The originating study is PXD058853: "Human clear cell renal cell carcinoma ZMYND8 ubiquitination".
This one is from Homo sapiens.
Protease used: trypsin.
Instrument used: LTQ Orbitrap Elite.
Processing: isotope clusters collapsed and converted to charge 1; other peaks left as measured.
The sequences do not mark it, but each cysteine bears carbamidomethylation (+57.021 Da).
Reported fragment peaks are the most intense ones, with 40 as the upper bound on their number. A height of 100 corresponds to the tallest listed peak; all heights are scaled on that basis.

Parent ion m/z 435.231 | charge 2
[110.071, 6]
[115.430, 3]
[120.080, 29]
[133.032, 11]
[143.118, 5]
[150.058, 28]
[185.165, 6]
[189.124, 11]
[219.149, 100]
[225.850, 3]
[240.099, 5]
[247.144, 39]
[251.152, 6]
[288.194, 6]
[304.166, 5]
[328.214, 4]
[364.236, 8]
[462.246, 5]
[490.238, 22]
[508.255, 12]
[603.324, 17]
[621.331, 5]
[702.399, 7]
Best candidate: EQLHLVM
Certainty: 0.98
Formula: C38H64N10O11S
Calculated monoisotopic mass: 868.4477 Da
Bonds covered: 3 of 6
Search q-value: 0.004
From protein: Myb-binding protein 1A (MYBBP1A, Q9BQG0)
Observed mass: 868.447 Da
Specificity: one end was not made by the enzyme
Residues whose order the peaks leave open: E1-H4
Annotated peaks: Imm-H at 110.071; y_1 at 150.058; b_2-H2O at 240.099; int LHL at 364.236; b_4-H2O at 490.238; b_4 at 508.255; b_5-H2O at 603.324; b_5 at 621.331; b_6-H2O at 702.399